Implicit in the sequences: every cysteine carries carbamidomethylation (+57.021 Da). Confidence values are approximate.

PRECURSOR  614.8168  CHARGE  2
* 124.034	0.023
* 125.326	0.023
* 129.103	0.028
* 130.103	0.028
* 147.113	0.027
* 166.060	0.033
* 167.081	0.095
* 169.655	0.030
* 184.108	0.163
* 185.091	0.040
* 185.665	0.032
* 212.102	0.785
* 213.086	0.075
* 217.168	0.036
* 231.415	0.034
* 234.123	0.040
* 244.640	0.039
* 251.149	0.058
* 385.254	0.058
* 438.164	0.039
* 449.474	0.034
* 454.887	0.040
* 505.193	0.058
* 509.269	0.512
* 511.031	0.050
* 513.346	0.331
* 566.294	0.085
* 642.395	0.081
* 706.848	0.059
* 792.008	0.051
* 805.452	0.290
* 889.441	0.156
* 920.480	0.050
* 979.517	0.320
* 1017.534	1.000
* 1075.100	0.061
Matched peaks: 147.113: y1 +K | 513.346: y4 +PIR | 642.395: y5 +E | 805.452: y6 +Y | 920.480: y7 +D | 1017.534: y8 +P | 509.269: y8^2 | 566.294: y9^2 +N | 212.102: b2 +PN | 129.103: y1-18 | 184.108: a2 | 185.091: int(PD-28) | 213.086: int(PD) | 505.193: int(PDYE)
Proposed peptides:
#1 PNPDYEPIRK, probability 99%
Modifications: none | Theoretical neutral mass: 1227.6248 Da | Cleavages seen: 7 of 9 | Protein: T-cell surface glycoprotein CD3 epsilon chain (CD3E, P07766) | Species: Homo sapiens | Stretches of unproven order: P7-R9

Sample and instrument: The sample was obtained from Homo sapiens. These are HCD spectra.